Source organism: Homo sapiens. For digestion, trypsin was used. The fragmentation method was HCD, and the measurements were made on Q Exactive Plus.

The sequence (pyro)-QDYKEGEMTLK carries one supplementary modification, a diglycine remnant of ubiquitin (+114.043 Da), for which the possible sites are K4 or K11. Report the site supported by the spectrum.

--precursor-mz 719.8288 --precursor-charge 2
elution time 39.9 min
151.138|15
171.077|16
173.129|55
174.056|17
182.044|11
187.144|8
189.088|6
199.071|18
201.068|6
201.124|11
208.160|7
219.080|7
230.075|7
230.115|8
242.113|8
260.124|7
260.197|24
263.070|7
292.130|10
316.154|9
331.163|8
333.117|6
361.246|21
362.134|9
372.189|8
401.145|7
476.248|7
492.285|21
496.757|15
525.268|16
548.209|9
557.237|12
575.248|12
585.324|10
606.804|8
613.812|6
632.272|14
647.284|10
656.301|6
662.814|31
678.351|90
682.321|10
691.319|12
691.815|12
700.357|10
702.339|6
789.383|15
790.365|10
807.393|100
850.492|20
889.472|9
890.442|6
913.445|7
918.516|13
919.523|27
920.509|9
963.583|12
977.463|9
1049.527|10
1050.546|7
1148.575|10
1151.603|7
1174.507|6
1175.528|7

There is a fit between y2 at 260.197, y6 at 678.351 and y7 at 807.393 and K4, and none between y2 at 260.197, y6 at 678.351 and y7 at 807.393 and K11. The modified residue is K4: (pyro)-QDYK(gg)EGEMTLK.

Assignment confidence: high
Identified fragments: 807.393 -> y7, 678.351 -> y6, 260.197 -> y2, 492.285 -> y4, 361.246 -> y3, 199.071 -> a2, 525.268 -> y8++, 789.383 -> y7-H2O, 632.272 -> b4, 1049.527 -> y8, 790.365 -> y7-NH3, 362.134 -> a3, 606.804 -> y9++, 331.163 -> y6-NH3++